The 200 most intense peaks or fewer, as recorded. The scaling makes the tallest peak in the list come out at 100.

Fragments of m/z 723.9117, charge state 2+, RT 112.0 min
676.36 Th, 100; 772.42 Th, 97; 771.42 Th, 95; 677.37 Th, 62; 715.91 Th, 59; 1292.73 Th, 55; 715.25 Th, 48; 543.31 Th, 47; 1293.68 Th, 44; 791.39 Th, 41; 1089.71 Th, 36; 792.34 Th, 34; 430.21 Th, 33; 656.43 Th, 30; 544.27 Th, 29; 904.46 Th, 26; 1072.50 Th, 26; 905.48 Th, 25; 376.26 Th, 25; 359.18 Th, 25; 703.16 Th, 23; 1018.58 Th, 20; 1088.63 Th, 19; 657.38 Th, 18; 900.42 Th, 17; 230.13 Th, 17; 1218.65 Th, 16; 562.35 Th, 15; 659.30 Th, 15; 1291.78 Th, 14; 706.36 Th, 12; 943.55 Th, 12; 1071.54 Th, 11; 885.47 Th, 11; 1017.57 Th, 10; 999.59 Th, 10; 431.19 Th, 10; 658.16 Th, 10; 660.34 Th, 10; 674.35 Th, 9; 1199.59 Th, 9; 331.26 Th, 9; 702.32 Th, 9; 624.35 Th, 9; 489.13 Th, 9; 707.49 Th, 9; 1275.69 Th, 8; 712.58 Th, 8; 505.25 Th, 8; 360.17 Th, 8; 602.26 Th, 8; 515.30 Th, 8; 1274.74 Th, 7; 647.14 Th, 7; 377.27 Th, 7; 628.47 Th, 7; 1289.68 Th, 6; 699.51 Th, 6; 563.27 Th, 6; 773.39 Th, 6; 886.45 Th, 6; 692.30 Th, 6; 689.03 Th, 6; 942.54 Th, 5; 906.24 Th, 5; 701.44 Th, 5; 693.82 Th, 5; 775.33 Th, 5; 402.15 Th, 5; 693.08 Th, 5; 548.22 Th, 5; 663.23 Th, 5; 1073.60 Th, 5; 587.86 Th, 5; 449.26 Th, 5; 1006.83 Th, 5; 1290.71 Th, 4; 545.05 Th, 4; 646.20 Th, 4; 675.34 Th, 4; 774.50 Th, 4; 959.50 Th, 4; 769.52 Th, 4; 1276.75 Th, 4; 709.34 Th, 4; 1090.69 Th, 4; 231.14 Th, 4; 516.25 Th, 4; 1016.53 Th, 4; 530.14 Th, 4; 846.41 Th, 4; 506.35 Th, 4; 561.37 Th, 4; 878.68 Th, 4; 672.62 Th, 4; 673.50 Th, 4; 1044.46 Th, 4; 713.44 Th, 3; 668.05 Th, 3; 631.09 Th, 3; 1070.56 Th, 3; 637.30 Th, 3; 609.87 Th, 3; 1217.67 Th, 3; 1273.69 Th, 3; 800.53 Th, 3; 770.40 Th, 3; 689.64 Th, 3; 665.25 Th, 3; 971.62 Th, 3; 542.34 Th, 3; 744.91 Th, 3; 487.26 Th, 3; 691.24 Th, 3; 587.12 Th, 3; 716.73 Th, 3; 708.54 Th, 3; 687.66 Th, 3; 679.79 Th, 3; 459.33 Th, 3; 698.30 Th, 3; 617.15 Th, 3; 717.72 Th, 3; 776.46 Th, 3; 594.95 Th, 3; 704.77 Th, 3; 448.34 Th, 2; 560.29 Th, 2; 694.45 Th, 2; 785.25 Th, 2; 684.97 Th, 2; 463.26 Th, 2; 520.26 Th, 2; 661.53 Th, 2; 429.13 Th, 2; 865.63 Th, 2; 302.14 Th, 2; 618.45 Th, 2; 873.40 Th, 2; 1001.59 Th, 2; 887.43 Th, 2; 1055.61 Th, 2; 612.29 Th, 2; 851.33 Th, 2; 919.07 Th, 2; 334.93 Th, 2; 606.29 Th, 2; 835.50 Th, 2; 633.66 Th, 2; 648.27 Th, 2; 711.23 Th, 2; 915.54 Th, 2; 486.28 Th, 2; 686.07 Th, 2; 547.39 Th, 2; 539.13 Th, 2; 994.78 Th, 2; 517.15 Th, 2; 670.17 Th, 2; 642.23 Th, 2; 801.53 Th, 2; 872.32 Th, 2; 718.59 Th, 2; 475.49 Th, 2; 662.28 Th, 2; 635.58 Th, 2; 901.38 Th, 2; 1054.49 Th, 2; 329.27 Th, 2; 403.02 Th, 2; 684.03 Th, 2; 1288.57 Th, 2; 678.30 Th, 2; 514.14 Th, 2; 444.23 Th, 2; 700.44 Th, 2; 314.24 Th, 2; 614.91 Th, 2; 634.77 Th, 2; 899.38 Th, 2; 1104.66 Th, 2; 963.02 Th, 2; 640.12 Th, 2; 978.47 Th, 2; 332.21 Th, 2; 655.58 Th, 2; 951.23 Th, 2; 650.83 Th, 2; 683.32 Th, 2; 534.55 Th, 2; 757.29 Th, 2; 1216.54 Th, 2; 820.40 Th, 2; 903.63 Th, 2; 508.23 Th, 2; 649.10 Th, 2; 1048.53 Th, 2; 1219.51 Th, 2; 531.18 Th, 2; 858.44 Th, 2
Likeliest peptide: [+229.1629]-EALIDNGEK[+229.1629]
Conf.: 0.99
Modifications: a TMT 6/10/11-plex tag on the N-terminus and a TMT 6/10/11-plex tag on K9; Mass error: -3.0 ppm; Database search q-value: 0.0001; Precursor neutral mass: 1445.809 Da
Peak annotations: a1+ = 331.26, b1+ = 359.18, b1+ isotope = 360.17, y1+ = 376.26, y1+ isotope = 377.27, a2+ = 402.15, b2+ = 430.21, b2+ isotope = 431.19, y2-H2O+ = 487.26, y2+ = 505.25, a3+ = 515.30, b3+ = 543.31, y3+ = 562.35, y3+ isotope = 563.27, b4+ = 656.43, y4-NH3+ = 659.30, y4+ = 676.36, precursor-H2O++ = 715.25, b5+ = 771.42, y5+ = 791.39, b6+ = 885.47, y6+ = 904.46, b7+ = 942.54, y7-H2O+ = 999.59, y7+ = 1017.57, y8-H2O+ = 1070.56, b8+ = 1071.54, y8+ = 1088.63

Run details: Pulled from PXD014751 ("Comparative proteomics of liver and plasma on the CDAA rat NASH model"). Derived from Rattus norvegicus. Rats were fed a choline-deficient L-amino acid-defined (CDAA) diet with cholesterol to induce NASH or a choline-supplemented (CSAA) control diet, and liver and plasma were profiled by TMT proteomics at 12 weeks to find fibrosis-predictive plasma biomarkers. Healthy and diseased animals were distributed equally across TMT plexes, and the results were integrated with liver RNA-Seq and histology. The sample: strain: Han Wistar (RjHan:WI); time: 12 weeks on diet; diet: CDAA and CSAA animals mixed in one TMT plex. Digestion: trypsin. The instrument was Orbitrap Fusion Lumos, and the fragmentation method was CID. Fragment tolerance: 0.5 m/z.